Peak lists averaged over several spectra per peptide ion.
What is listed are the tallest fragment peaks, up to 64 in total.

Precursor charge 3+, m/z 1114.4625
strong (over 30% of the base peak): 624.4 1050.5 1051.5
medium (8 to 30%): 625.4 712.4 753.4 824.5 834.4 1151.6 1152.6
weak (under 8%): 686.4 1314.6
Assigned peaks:
y5+: 624.4
y6+ +E: 753.4
y7+ +A: 824.5
y9+ +PE: 1050.5
y10+ +T: 1151.6
b6+: 712.4
b14+: 1314.6
b15++ +G: 686.4
y5+ isotope: 625.4
y9+ isotope: 1051.5
y10+ isotope: 1152.6
Best hit: IGEHM[Oxidation]QQ[Deamidated]GGGSGSAGGSGSSSGGDQTPEAEYQDAK
Confidence: 20%
Not ruled out: IGEHM[Oxidation]Q[Deamidated]QGGGSGSAGGSGSSSGGDQTPEAEYQDAK 20%; IGEHM[Oxidation]QQGGGSGSAGGSGSSSGGDQ[Deamidated]TPEAEYQDAK 10%; IGEHM[Oxidation]QQGGGSGSAGGSGSSSGGDQTPEAEYQ[Deamidated]DAK 5%

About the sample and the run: Sample species: Zea mays. Spectra were acquired by HCD fragmentation. MS2 resolution: low (0.5 m/z tolerance).